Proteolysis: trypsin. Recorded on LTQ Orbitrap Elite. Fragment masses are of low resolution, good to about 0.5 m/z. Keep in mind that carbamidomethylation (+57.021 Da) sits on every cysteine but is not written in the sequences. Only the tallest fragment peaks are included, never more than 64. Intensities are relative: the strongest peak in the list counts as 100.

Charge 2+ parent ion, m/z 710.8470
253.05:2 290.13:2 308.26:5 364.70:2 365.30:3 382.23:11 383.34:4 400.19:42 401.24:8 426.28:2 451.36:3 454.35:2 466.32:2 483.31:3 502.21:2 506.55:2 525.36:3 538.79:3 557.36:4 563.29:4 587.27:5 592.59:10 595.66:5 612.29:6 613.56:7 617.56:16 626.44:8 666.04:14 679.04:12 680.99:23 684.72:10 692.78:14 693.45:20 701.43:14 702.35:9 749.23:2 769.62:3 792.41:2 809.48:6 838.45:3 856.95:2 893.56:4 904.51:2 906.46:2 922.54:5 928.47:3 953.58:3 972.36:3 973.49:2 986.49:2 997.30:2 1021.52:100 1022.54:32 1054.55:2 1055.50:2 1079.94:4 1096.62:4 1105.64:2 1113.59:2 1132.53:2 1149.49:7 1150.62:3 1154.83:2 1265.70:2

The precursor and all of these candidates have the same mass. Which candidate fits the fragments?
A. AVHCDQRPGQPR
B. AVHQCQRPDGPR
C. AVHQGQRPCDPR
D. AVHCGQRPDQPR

Answer: D
A count of matched b and y ions gives 8 for A, 4 for B, 5 for C and 11 for D.

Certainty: 0.99
Peak assignments: b9 at 1021.52 | y3 at 400.19 | b9 iso1 at 1022.54 | y3-H2O at 382.23 | y3 iso1 at 401.24 | b10 at 1149.49 | b7 at 809.48 | y5 at 612.29 | b3 at 308.26 | y9-NH3 at 1096.62 | y9^2+ at 557.36 | y8 at 953.58 | b10 iso1 at 1150.62 | b5 at 525.36 | b8 at 906.46